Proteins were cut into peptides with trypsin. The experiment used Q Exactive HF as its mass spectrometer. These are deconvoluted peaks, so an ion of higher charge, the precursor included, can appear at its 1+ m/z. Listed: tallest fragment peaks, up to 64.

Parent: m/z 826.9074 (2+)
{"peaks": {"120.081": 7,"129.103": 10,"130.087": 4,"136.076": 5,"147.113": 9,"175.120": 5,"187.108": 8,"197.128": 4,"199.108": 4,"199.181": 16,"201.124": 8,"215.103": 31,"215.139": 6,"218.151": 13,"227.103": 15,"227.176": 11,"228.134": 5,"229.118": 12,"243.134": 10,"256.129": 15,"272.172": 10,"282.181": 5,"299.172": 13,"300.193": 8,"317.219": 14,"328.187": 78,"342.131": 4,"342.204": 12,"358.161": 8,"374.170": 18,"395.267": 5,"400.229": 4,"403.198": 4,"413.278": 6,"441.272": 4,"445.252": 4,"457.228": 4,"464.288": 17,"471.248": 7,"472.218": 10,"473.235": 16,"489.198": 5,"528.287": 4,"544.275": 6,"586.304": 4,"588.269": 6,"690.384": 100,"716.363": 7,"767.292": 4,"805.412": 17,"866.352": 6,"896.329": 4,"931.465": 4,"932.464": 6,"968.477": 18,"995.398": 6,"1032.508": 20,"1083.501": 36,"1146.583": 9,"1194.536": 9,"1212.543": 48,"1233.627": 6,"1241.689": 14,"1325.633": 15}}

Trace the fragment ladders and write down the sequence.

A neutral mass of 1651.800 Da follows from the precursor at m/z 826.9074 with charge 2+.

y-ion series, C-terminus onward, starting at 19.018 (water plus a proton):
y1 147.113: +128.095 = K
y2 218.151: +71.038 = A
y3 317.219: +99.068 = V
y4 464.288: +147.069 = F
y6 690.384: +226.096 = a gap (could be E + P, in either order)
y7 805.412: +115.028 = D
y8 968.477: +163.065 = Y
y9 1083.501: +115.024 = D
y10 1212.543: +129.042 = E
y11 1325.633: +113.090 = L/I
From the last y ion to the intact peptide (MH+): 327.17 = a gap (residues unknown)

b ladder (N-terminus first), start = proton (1.007):
b2 215.103: +214.096 = a gap (could be D + V, in either order)
b3 328.187: +113.084 = L/I
b4 441.272: +113.085 = L/I

These steps get as far as <gap 214.096>LLEDYD<gap 226.096>FVAK, leaving the gaps open. Mass does not tell L from I, so L stands for either.

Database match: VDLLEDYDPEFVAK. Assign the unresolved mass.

214.096 Da is VD, whose residues add up to 214.095.
226.096 Da is PE, whose residues add up to 226.095.
The peptide's calculated mass is 1651.798 Da.

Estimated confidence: very strong, 99%
Peak labels: 147.113 = y1; 218.151 = y2; 317.219 = y3; 464.288 = y4; 690.384 = y6; 805.412 = y7; 968.477 = y8; 1083.501 = y9; 1212.543 = y10; 1325.633 = y11; 215.103 = b2; 328.187 = b3; 441.272 = b4; 129.103 = y1-H2O; 130.087 = y1-NH3; 201.124 = y2-NH3; 1194.536 = y10-H2O; 187.108 = a2; 300.193 = a3; 413.278 = a4; 199.108 = int. PE-CO; 199.181 = int. LL-CO; 215.139 = int. LE-CO; 227.103 = int. PE; 227.176 = int. LL; 229.118 = int. DL; 243.134 = int. LE; 342.131 = int. DPE; 342.204 = int. DLL; 358.161 = int. LED; 374.170 = int. PEF; 471.248 = int. DLLE; 489.198 = int. DPEF; 544.275 = int. PEFVA; 120.081 = imm F; 136.076 = imm Y